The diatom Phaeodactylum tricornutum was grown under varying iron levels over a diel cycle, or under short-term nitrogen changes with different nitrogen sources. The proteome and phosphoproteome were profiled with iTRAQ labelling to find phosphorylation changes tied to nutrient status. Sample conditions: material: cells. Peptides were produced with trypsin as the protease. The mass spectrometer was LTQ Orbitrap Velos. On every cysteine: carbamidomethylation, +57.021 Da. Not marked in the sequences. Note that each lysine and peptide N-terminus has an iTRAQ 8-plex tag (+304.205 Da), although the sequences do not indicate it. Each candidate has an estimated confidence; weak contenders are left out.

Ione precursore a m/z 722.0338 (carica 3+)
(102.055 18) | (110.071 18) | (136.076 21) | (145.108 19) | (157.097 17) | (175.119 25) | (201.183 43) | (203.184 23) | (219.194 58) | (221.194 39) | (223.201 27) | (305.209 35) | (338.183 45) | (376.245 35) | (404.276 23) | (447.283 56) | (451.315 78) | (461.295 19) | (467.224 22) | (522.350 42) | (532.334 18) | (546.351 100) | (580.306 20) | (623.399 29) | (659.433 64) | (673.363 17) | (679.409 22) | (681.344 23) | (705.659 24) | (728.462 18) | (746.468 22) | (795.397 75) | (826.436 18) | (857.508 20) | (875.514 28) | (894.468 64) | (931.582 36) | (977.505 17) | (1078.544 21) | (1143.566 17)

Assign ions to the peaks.
175.119 y1; 338.183 y2; 467.224 y3; 580.306 y4; 681.344 y5; 795.397 y6; 894.468 y7; 376.245 b1; 447.283 b2; 546.351 b3; 659.433 b4; 746.468 b5; 875.514 b6; 977.505 y8-CH4SO; 1078.544 y9-CH4SO; 728.462 b5-H2O; 857.508 b6-H2O; 102.055 immonium E; 136.076 immonium Y; 305.209 tag ion

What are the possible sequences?
AAVLSEM[Oxidation]TM[Oxidation]VNTIEYR (firm, 99%)

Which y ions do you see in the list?
y1, y2, y3, y4, y5, y6 and y7.

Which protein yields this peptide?
Insulinase family protein (PTTT1_LOCUS45096, A0A8J9TDL0), residues 127 to 142.

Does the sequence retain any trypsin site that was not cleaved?
Missed sites: 0.

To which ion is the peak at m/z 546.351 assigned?
The signal at m/z 546.351 is annotated b3: the first 3 residues (AAV), charge 1+.